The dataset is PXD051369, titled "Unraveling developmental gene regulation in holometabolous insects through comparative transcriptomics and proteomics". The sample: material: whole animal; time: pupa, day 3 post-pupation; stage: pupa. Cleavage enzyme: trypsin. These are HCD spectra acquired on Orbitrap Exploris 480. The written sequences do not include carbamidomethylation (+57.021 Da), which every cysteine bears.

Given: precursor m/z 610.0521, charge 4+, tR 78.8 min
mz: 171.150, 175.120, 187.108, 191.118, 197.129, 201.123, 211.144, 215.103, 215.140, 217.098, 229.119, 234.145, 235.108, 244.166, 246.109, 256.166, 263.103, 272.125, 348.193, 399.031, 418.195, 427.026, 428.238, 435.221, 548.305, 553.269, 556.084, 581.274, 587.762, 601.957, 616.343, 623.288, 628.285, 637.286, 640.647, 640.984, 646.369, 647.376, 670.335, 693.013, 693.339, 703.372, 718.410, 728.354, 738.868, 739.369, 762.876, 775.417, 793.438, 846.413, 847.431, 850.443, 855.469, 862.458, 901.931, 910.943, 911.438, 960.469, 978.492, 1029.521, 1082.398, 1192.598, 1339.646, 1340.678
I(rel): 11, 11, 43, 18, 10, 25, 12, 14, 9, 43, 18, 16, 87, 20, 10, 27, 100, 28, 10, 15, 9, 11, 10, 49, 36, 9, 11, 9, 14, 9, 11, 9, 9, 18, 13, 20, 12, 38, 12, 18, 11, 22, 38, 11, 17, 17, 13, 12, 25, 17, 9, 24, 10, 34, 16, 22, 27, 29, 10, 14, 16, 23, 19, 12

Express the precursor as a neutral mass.
Applying (m/z − 1.00728) × 4 yields 2436.179 Da.

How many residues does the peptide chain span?
Its length is 22 residues.

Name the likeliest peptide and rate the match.
FDVGVVENTHFYSSHAVISNSK
P(correct): 99%

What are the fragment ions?
y2 +SK (234.145), y4 +SN (435.221), y5 +I (548.305), y6 +V (647.376), y7 +A (718.410), y8 +H (855.469), y8^2+ (428.238), y11 +YSS (1192.598), y12^2+ +F (670.335), y13^2+ +H (738.868), y15^2+ +NT (846.413), y17^2+ +VE (960.469), y17^3+ (640.647), b2 +FD (263.103), y4-NH3 (418.195), y16-H2O^2+ (901.931), a2 (235.108), DV-CO internal (187.108), IS internal (201.123), DV internal (215.103), VE internal (229.119), VGV internal (256.166), DVG internal (272.125), y17^3+ 13C (640.984), y13^2+ 13C (739.369)

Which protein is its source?
Apolipophorins (A0A8R2AHC4), residues 1381 to 1402; the same sequence is also encoded elsewhere (other genes: 2).

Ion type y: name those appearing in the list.
y2, y4, y5, y6, y7, y8, y11, y12, y13, y15 and y17.